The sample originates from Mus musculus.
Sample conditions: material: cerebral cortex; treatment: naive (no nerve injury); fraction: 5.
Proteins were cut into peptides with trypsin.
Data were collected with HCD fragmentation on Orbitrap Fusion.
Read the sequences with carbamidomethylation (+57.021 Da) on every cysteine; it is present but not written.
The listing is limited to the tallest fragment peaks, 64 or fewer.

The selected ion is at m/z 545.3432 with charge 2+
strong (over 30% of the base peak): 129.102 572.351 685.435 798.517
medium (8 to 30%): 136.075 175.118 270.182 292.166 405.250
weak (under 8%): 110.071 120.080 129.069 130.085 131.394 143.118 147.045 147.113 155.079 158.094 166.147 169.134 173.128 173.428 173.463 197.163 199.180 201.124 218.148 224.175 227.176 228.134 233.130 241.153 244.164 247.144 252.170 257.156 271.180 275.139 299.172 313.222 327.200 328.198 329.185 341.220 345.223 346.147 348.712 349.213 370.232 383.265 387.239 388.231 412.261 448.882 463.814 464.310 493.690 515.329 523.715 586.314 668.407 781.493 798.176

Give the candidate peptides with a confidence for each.
YKLLGGLAVR 99%

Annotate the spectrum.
{"immonium Y": 136.075, "y1-17": 158.094, "y1": 175.118, "int LL-28": 199.180, "int LL": 227.176, "int LGG": 228.134, "y2-17": 257.156, "b2-17": 275.139, "b2": 292.166, "int GGLA": 299.172, "y3-17": 328.198, "int LLGG": 341.220, "y3": 345.223, "b3-18": 387.239, "b3": 405.250, "y9(2+)": 463.814, "y5": 515.329, "y6": 572.351, "y7-17": 668.407, "y7": 685.435, "y8-17": 781.493, "y8": 798.517}

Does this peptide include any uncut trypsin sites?
1 (after K2).

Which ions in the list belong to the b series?
b2 and b3.

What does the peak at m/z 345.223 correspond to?
m/z 345.223 = y3; the last 3 residues (AVR), charge 1+.

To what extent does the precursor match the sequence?
The computed m/z is 545.3426; the error is therefore +1.1 ppm.